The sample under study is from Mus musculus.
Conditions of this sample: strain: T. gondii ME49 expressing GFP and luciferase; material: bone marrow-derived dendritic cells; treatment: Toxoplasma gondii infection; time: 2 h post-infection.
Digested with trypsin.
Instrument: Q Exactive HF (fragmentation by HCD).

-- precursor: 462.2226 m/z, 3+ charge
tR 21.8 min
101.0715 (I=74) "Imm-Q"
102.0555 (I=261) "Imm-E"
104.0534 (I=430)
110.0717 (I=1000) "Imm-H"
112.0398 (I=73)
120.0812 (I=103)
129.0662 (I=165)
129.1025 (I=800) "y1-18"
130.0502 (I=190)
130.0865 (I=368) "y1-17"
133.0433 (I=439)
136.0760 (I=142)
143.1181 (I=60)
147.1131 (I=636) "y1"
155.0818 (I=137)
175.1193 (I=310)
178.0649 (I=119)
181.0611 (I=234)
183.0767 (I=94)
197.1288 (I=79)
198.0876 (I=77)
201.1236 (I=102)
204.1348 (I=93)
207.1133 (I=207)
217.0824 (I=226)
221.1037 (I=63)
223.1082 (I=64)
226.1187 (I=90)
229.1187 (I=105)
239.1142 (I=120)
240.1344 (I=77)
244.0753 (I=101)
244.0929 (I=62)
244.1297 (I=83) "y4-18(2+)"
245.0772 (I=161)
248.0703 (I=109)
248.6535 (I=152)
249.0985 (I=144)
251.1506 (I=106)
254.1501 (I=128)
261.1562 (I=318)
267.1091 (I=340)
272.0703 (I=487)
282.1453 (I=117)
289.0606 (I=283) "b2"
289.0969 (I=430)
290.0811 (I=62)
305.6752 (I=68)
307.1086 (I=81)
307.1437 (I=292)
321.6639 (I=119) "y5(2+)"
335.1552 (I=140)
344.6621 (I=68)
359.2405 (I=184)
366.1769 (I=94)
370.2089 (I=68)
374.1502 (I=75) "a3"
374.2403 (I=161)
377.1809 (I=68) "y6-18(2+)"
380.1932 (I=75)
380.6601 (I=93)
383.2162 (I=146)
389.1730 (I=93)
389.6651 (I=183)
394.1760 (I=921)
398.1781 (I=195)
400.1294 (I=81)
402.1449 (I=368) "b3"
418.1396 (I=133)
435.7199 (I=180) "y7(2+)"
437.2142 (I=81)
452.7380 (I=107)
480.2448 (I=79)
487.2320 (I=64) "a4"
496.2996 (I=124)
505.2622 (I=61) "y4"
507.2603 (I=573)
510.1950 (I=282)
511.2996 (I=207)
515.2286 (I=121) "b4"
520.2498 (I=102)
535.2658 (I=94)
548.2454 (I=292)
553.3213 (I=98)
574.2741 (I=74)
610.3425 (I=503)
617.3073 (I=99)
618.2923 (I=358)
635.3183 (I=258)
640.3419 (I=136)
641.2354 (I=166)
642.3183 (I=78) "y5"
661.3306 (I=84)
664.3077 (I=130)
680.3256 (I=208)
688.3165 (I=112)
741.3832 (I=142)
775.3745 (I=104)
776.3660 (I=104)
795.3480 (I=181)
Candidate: C[Trioxidation]HLLVEHETQK
Reliability: 85%
Mods: trioxidation on C1
Elemental formula: C57H93N17O21S
Calculated mass: 1383.6453 Da
Mass error: +0.5 ppm
Explained intensity: 25%
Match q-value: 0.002